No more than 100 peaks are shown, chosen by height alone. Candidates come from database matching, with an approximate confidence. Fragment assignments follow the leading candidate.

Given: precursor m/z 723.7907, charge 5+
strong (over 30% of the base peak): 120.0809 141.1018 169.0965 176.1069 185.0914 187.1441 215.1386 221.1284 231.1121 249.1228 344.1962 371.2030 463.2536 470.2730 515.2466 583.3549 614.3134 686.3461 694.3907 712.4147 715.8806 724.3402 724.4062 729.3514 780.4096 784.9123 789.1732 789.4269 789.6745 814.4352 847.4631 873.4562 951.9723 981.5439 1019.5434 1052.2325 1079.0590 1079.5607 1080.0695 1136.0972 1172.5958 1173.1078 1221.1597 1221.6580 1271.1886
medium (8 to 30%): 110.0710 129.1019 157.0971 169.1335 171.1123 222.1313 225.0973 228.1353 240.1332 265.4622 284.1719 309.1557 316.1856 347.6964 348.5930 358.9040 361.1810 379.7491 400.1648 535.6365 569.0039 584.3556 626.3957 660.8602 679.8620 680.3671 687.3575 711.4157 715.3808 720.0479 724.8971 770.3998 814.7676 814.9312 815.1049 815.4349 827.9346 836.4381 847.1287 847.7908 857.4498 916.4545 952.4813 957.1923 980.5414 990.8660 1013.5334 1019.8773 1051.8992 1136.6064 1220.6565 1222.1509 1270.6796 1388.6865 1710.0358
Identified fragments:
* 284.1719 = y2 +HK
* 371.2030 = y3 +S
* 470.2730 = y4 +V
* 583.3549 = y5 +L
* 711.4157 = y6 +Q
* 981.5439 = y9 +GNV
* 1388.6865 = y12 +YED
* 1079.0590 = y18²⁺
* 1220.6565 = y21²⁺ +GIL
* 847.1287 = y22³⁺ +V
* 249.1228 = b2 +FT
* 463.2536 = b4 +IT
* 129.1019 = y1-H2O
* 694.3907 = y6-NH3
* 347.6964 = y6-NH3²⁺
* 231.1121 = b2-H2O
* 344.1962 = b3-H2O
* 221.1284 = a2
* 316.1856 = internal-TIT
* 515.2466 = internal-PSTTQ
* 614.3134 = internal-PSTTQV
* 110.0710 = imm(H)
* 120.0809 = imm(F)
* 222.1313 = a2 iso1
* 584.3556 = y5 iso1
* 847.4631 = y22³⁺ iso1
* 847.7908 = y22³⁺ iso2
* 1079.5607 = y18²⁺ iso1
* 1080.0695 = y18²⁺ iso2
* 1221.1597 = y21²⁺ iso1
* 1221.6580 = y21²⁺ iso2
* 1222.1509 = y21²⁺ iso3
Assignment: FTITPSTTQVVGILKIQVHYYEDGNVQLVSHK
Confidence: probable, 90%
Competing matches: none
Modified residues: none | Chemical formula: C165H260N42O49 | Monoisotopic mass: 3613.9144 Da | Matched intensity: 39% | Backbone bonds with an ion: 12 of 31 | Protein: F-actin-capping protein subunit alpha-2 (CAPZA2, P47755) | Measured neutral mass: 3613.917 Da | Stretches of unproven order: F1-T2, I3-T4, P5-V10, G12-L14, K15-Y20, Y21-D23, G24-V26, H31-K32

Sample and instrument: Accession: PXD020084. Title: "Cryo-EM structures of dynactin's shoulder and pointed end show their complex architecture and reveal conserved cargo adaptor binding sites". Sample organism: Homo sapiens. Structural study of the dynactin complex combining cryo-EM with crosslinking mass spectrometry to build models of the shoulder and pointed end. Purified dynactin was crosslinked with BS3, digested, and crosslinked peptides were enriched by strong cation exchange and size exclusion chromatography fractionation before LC-MS/MS; crosslinks support subunit assignment. Conditions of this sample: run type: fraction series; material: purified dynactin complex from brain; treatment: BS3 crosslinking; dose: 1.5 mM BS3; time: 2 hours crosslinking at 4 °C; extract: peptide size exclusion crosslink enrichment; fraction: SEC fraction 9. Proteins were cut into peptides with trypsin. Acquired on Orbitrap Fusion Lumos.